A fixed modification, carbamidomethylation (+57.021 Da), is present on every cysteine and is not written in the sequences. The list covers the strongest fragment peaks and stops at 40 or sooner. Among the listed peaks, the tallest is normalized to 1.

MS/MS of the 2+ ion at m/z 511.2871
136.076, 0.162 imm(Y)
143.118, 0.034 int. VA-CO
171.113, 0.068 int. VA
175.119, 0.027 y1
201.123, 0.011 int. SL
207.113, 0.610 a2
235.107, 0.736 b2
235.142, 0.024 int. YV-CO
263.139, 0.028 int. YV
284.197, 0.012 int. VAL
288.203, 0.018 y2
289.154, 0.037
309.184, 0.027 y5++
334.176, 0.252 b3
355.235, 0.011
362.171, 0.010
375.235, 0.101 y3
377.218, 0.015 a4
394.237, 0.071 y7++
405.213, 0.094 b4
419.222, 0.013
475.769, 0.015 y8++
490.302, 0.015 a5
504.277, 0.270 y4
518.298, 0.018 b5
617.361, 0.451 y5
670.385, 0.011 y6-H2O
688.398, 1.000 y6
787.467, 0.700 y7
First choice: AYVALESLR
Confidence in the match: very strong, 99%
Modified residues: none | Molecular formula: C46H76N12O14 | Calculated mass: 1020.5604 Da | Explained intensity: 99%

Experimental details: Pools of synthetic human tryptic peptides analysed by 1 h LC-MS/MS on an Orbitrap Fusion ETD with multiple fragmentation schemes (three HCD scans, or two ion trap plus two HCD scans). Experimental condition: run type: standard. MS2 fragmentation method: HCD. The peptides are synthetic standards.